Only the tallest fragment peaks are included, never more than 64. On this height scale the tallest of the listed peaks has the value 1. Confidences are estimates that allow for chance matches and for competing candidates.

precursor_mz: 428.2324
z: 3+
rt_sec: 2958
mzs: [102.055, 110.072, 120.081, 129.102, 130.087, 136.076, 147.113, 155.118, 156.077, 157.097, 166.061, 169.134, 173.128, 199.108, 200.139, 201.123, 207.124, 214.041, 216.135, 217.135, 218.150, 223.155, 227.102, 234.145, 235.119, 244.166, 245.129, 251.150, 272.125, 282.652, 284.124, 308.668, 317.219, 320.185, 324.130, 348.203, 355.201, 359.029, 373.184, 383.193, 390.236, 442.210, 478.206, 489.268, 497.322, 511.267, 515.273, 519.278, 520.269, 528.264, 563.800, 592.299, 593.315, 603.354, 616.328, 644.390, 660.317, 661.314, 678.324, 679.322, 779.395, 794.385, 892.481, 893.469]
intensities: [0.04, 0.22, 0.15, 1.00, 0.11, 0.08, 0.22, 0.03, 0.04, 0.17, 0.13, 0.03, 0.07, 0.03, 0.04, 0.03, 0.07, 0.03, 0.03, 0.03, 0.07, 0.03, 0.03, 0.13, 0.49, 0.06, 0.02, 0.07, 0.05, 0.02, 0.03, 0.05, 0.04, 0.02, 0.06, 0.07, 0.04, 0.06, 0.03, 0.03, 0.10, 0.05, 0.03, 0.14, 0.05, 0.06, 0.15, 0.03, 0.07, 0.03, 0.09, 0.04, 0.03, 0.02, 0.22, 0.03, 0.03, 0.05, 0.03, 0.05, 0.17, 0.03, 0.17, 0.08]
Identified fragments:
| m/z | ion |
|---|---|
| 147.113 | y1 |
| 234.145 | y2 |
| 390.236 | y4 |
| 519.278 | y5 |
| 616.328 | y6 |
| 308.668 | y6^2+ |
| 779.395 | y7 |
| 892.481 | y8 |
| 515.273 | y9^2+ |
| 563.800 | y10^2+ |
| 157.097 | b2 |
| 130.087 | y1-NH3 |
| 216.135 | y2-H2O |
| 129.102 | a2 |
| 199.108 | PE-CO internal |
| 207.124 | PH-CO internal |
| 223.155 | HL-CO internal |
| 227.102 | PE internal |
| 235.119 | PH internal |
| 251.150 | HL internal |
| 284.124 | PEG internal |
| 348.203 | PHL internal |
| 383.193 | PEGV internal |
| 511.267 | PHLY internal |
| 102.055 | immonium E |
| 110.072 | immonium H |
| 136.076 | immonium Y |
Best match: GVPHLYPEGVSK
How sure: very strong
Close rivals: none in contention
PTMs: none; Mass error: +2.8 ppm; Share of listed intensity explained: 68%; Backbone bonds with an ion: 9 of 11; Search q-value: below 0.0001; Organism: Mus musculus; Measured neutral mass: 1281.675 Da; Order not shown by the fragments: G1-V2, G9-V10
Apparently also in the isolation window: GEHPGLSIGDVAK [z=3] - y2 218.150, y3 317.219, b3 324.130, b5 478.206, y5 489.268, b7 678.324

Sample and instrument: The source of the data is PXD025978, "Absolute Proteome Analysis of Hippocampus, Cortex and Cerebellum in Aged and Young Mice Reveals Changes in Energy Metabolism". Taxonomy: Mus musculus. Sample conditions: strain: C57BL/10J; extract: SDS lysate, MED FASP LysC and trypsin digest. Proteolytic enzyme: trypsin. The instrument was Q Exactive HF, and the fragmentation method was HCD.